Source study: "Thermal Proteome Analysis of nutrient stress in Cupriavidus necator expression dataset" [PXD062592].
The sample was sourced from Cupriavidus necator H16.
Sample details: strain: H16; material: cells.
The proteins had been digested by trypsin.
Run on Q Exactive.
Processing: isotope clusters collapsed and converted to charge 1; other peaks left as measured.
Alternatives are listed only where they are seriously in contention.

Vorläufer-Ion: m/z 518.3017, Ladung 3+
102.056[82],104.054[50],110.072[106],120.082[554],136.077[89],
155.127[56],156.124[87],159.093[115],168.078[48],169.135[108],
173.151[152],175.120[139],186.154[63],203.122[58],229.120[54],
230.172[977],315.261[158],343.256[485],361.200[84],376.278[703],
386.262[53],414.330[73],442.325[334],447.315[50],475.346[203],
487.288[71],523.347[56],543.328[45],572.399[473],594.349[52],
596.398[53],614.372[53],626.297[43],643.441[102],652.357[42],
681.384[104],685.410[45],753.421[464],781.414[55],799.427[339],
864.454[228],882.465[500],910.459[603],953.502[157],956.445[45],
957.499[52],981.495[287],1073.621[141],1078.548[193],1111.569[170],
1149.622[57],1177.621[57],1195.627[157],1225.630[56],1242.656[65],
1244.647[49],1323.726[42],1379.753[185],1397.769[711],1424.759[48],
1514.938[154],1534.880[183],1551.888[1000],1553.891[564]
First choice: (tmt)-LVPGFEAPVK(tmt) with a potassium ion in place of a proton (+37.956 Da); the site is not settled
Confidence: fairly high
Other possibilities: -
Protein match: Glutamine synthetase (glnA1, Q0K990); Residues: 325-334; Precursor neutral mass: 1551.883 Da
Fragment annotation:
230.172	cleaved tag
376.278	y1
910.459	b6
120.082	Imm-F
343.256	b1
572.399	y3
442.325	b2
981.495	b7
475.346	y2
1078.548	b8
1111.569	y8
315.261	a1
953.502	a7
643.441	y4
414.330	a2
1177.621	b9
596.398	b4
957.499	y6